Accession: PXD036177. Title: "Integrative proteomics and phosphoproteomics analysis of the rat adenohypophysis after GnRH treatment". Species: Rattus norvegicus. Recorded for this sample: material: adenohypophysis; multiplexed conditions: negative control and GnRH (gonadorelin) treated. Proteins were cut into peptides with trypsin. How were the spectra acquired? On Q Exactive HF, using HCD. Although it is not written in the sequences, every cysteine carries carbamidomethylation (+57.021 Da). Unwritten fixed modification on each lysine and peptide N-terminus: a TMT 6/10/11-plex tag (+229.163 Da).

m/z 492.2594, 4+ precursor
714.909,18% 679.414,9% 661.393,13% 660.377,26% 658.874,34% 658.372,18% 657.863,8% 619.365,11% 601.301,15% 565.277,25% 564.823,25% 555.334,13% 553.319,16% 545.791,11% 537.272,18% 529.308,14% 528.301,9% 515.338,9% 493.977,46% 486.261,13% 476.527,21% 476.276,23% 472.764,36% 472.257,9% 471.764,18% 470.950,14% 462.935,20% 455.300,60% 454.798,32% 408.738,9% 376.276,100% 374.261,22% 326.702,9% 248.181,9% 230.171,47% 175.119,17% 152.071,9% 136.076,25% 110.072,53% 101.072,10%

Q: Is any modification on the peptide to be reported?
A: Yes, as follows: oxidation on M9.

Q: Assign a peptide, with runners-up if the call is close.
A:
#1 AITHYEEQM[Oxidation]NQK (confidence 99%)

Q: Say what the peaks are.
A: 101.07 imm. Q | 110.07 imm. H | 136.08 imm. Y | 230.17 whole tag | 326.70 b(4)++ | 376.28 y(1)+ | 472.76 b(6)++ | 515.34 b(3)+ | 537.27 b(7)++ | 601.30 b(8)++

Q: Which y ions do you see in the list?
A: y1.

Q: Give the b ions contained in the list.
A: b3, b4, b6, b7 and b8.

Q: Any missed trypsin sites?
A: No missed sites.